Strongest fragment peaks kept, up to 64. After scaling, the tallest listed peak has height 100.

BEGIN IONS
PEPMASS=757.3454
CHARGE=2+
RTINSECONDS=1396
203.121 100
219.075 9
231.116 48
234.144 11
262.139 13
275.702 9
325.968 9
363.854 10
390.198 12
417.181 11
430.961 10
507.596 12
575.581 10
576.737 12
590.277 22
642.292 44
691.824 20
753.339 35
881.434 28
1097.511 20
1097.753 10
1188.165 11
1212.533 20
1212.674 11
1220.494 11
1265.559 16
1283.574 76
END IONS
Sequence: MVADSEKYAEQDK
Certainty: near certain, 99%
Close rivals: none
Formula: C63H100N16O25S
Calculated monoisotopic mass: 1512.6766 Da
Mass error: -0.2 ppm
Backbone bonds with an ion: 9 of 12
Fragment assignments:
262.139	y2
390.198	y3
590.277	y5
753.339	y6
881.434	y7
1097.511	y9
1212.533	y10
1283.574	y11
642.292	y11 2+
691.824	y12 2+
231.116	b2
417.181	b4
1265.559	y11-H2O
203.121	a2

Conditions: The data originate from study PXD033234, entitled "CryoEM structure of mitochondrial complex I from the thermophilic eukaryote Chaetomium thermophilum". Sample source (organism): Thermochaetoides thermophila. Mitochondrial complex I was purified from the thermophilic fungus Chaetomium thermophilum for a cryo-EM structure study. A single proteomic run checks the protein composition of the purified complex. Purified complex I reduced with TCEP, alkylated with IAA, digested on S-Trap, C18 desalted; nanoLC on 50 cm C18 column, 45 min gradient, Orbitrap Fusion Lumos data-dependent HCD. The sample: material: purified mitochondrial complex I. Digestion enzyme: trypsin. Mass spectrometer: Orbitrap Fusion Lumos. Fragmentation method: HCD.